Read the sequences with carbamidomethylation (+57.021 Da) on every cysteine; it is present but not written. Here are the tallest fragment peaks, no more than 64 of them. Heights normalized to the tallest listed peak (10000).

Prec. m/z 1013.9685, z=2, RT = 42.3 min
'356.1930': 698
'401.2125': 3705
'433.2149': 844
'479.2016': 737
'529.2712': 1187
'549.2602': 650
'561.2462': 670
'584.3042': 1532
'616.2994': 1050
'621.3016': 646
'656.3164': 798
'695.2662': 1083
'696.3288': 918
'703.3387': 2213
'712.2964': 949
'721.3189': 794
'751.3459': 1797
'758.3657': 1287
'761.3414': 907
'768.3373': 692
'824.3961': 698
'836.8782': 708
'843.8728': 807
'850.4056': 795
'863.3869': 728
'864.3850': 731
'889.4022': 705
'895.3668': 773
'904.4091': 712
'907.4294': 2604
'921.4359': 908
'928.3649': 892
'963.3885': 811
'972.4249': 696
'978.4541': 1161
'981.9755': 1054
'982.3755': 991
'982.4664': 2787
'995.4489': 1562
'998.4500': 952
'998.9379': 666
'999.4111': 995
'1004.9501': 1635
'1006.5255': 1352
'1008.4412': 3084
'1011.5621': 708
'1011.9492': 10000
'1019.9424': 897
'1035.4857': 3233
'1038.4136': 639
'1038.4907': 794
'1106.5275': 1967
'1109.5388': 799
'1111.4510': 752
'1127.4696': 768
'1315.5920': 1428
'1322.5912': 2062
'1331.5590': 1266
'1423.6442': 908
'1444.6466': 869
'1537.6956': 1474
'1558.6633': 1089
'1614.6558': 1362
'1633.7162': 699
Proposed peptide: NALGIDEPDAAAMHM[+15.9949]EIGR
Estimated confidence: 0.90
Formula: C83H135N25O30S2
Monoisotopic mass: 2025.9248 Da
Share of listed intensity explained: 12%
Backbone bonds with an ion: 7 of 18
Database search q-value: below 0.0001
Order not shown by the fragments: N1-A2, L3-G4, E7-A12, M15-R19
Labelled peaks: b4 = 356.1930, b6 = 584.3042, y5 = 621.3016, y6 = 758.3657, b15-H2O 2+ = 768.3373, y7 = 889.4022, y17 2+ = 921.4359, b10-H2O = 978.4541, precursor-CH4SO 2+ = 981.9755, y14 = 1558.6633

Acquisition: The sample originates from Arabidopsis thaliana. Peptides were produced with trypsin as the protease. Source instrument: maXis.